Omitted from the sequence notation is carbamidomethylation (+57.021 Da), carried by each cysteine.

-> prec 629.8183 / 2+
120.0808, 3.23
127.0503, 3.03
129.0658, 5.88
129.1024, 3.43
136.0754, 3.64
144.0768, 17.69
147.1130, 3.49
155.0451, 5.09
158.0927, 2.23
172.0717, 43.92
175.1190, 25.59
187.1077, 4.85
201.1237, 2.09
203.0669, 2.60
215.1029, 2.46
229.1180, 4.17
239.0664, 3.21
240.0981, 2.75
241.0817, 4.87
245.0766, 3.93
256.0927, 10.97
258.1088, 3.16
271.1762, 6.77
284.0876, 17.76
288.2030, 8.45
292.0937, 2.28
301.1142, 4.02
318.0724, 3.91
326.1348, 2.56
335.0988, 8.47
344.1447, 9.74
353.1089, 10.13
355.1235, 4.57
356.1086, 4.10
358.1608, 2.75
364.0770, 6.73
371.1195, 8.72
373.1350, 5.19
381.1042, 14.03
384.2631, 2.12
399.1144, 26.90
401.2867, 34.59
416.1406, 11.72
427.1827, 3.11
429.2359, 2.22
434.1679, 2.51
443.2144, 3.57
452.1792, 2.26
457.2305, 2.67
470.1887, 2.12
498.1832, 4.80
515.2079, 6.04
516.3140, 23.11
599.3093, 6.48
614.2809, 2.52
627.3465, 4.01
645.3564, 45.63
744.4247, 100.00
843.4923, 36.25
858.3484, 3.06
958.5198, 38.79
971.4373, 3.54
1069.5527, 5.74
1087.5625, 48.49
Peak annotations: 175.1190 (y1), 288.2030 (y2), 401.2867 (y3), 516.3140 (y4), 645.3564 (y5), 744.4247 (y6), 843.4923 (y7), 958.5198 (y8), 1087.5625 (y9), 172.0717 (b1), 301.1142 (b2), 416.1406 (b3), 515.2079 (b4), 614.2809 (b5), 858.3484 (b7), 971.4373 (b8), 158.0927 (y1-NH3), 271.1762 (y2-NH3), 384.2631 (y3-NH3), 627.3465 (y5-H2O), 1069.5527 (y9-H2O), 284.0876 (b2-NH3), 399.1144 (b3-NH3), 498.1832 (b4-NH3), 144.0768 (a1), 187.1077 (int(DV-CO)), 201.1237 (int(VE-CO)), 215.1029 (int(DV)), 229.1180 (int(VE)), 245.0766 (int(ED)), 326.1348 (int(EDV-H2O)), 344.1447 (int(EDV)), 358.1608 (int(EDL)), 443.2144 (int(EDVV)), 457.2305 (int(VEDL))
Possible peptides:
1. [Carbamyl]-QEDVVEDLLR, probability 99%
Modifications: carbamylation on the N-terminus | Mass error: +1.5 ppm | Matched intensity: 80% | Bond coverage: 9 of 9 | Residues the ladder does not order: none

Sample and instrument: Species sampled: Homo sapiens. The sample: clinical group: histologically normal; time: adult; material: CD4+ T cells; extract: basic reversed-phase peptide fractionation; method: basic reversed-phase fractionation, LTQ Orbitrap Elite; fraction: 22. Proteins were subjected to digestion with trypsin. Which fragmentation method? HCD.